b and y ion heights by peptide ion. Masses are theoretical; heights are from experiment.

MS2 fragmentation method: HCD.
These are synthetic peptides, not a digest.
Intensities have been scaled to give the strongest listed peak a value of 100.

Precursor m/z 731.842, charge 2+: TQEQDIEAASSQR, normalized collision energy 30
175.119[17] y1
230.114[100] b2
303.178[7] y2
359.156[29] b3
390.210[13] y3
477.242[38] y4
548.279[30] y5
602.242[14] b5
619.316[53] y6
748.358[87] y7
861.442[35] y8
976.469[50] y9
1104.528[40] y10
1233.571[75] y11

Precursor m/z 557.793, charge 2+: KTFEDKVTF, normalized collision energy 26
166.086[24] y1
230.150[18] b2
267.134[100] y2
366.202[4] y3
375.195[1] b6²⁺
377.218[4] b3
424.729[9] b7²⁺
443.221[2] y7²⁺
475.253[77] b8²⁺
493.745[2] y8²⁺
494.297[8] y4
506.261[10] b4
609.324[13] y5
621.288[18] b5
738.367[10] y6
749.383[17] b6
848.451[46] b7
885.435[33] y7
949.499[7] b8
986.483[44] y8

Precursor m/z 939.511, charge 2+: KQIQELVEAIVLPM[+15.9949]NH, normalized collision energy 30
156.077[10] y1
257.161[4] b2
270.120[11] y2
370.245[8] b3
417.155[3] y3
484.774[1] b8²⁺
498.303[3] b4
514.208[100] y4
520.293[2] b9²⁺
576.835[2] b10²⁺
626.369[1] b11²⁺
627.292[21] y5
726.360[11] y6
740.430[9] b6
839.499[14] b7
875.464[1] y15²⁺
910.482[7] y8
968.541[7] b8
1138.593[6] y10
1152.662[14] b10
1251.731[16] b11
1364.815[11] b12
1380.719[1] y12

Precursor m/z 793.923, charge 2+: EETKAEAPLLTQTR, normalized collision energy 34
175.119[10] y1
259.092[16] b2
276.167[3] y2
360.140[3] b3
404.225[4] y3
414.751[1] y7²⁺
505.273[10] y4
559.272[11] b5
614.356[6] y11²⁺
618.357[7] y5
664.880[3] y12²⁺
688.315[4] b6
731.441[5] y6
759.352[2] b7
828.494[100] y7
899.531[61] y8
1028.573[62] y9
1082.573[1] b10
1099.611[92] y10
1227.706[12] y11
1328.753[5] y12

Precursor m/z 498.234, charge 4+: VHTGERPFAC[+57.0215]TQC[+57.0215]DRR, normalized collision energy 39
166.114[100] y2²⁺
175.119[56] y1
237.135[54] b2
331.220[11] y2
338.182[4] b3
489.563[5] y11³⁺
498.257[27] b9²⁺
533.729[15] y8²⁺
551.584[28] y13³⁺
585.267[96] y14³⁺
607.264[18] y9²⁺
630.953[6] y15³⁺
655.790[52] y10²⁺
830.354[8] b14²⁺

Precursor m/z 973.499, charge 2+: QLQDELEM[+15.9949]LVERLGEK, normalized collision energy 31
147.113[17] y1
242.150[34] b2
333.177[43] y3
370.208[14] b3
446.261[18] y4
602.362[51] y5
731.405[100] y6
830.473[46] y7
852.927[34] y14²⁺
900.446[17] b15²⁺
909.469[30] y15²⁺
943.557[22] y8
1090.593[36] y9
1219.635[54] y10
1576.789[18] y13

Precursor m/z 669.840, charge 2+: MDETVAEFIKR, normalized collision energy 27
175.119[19] y1
247.075[33] b2
303.214[9] y2
376.117[18] b3
382.227[3] y6²⁺
416.298[5] y3
477.165[21] b4
482.285[9] y8²⁺
546.806[34] y9²⁺
563.366[20] y4
576.233[6] b5
604.320[24] y10²⁺
692.409[27] y5
763.446[100] y6
862.515[34] y7
963.562[36] y8
1092.605[17] y9
1207.632[11] y10

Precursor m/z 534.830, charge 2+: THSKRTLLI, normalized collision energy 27
239.114[74] b2
245.186[9] y2
469.283[60] b8²⁺
484.306[23] y8²⁺
743.514[10] y6
824.474[9] b7
830.546[100] y7

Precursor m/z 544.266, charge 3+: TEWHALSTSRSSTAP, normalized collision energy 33
116.071[100] y1
187.108[7] y2
231.098[8] b2
417.177[3] b3
554.236[10] b4
607.810[4] y12²⁺
625.273[10] b5
672.321[7] b12²⁺
700.849[7] y13²⁺
722.844[25] b13²⁺
738.357[5] b6
758.363[14] b14²⁺
825.389[4] b7

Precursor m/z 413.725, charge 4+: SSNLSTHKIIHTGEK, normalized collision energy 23
147.113[4] y1
175.071[28] b2
217.616[1] y4²⁺
286.145[2] y5²⁺
289.114[3] b3
333.177[3] y3
342.687[1] y6²⁺
354.873[2] y9³⁺
364.172[1] b7²⁺
388.556[3] y10³⁺
399.229[3] y7²⁺
406.891[1] b11³⁺
417.567[22] y11³⁺
434.225[7] y4
455.261[31] y12³⁺
463.277[5] y8²⁺
493.276[100] y13³⁺
502.595[3] b14³⁺
522.286[63] y14³⁺
531.806[6] y9²⁺
571.283[6] y5
582.330[9] y10²⁺
609.833[2] b11²⁺
625.846[49] y11²⁺
682.388[14] y12²⁺
684.367[4] y6
739.410[1] y13²⁺
797.452[3] y7
925.547[1] y8

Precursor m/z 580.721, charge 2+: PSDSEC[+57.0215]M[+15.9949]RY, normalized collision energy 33
182.081[1] y1
185.092[31] b2
300.119[24] b3
338.182[6] y2
387.151[6] b4
431.165[2] y6²⁺
485.218[5] y3
490.184[3] b8²⁺
516.194[4] b5
645.248[20] y4
774.291[14] y5
861.323[43] y6
976.350[51] y7
1063.382[100] y8

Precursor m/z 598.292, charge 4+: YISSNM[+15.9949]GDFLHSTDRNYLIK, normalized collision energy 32
147.113[47] y1
187.144[2] y3²⁺
260.197[20] y2
277.155[43] b2
364.187[6] b3
373.281[3] y3
403.748[5] y6²⁺
416.223[4] y10³⁺
502.940[7] y12³⁺
536.344[3] y4
555.301[19] y9²⁺
560.290[5] y14³⁺
609.302[18] y15³⁺
623.831[42] y10²⁺
647.316[20] y16³⁺
676.327[16] y17³⁺
680.373[19] y11²⁺
705.337[22] y18³⁺
743.032[4] y19³⁺
753.907[49] y12²⁺
806.488[6] y6
839.931[100] y14²⁺
913.449[32] y15²⁺
927.907[12] b16²⁺
970.470[17] y16²⁺
1013.986[6] y17²⁺
1057.502[7] y18²⁺
1109.595[11] y9
1246.654[6] y10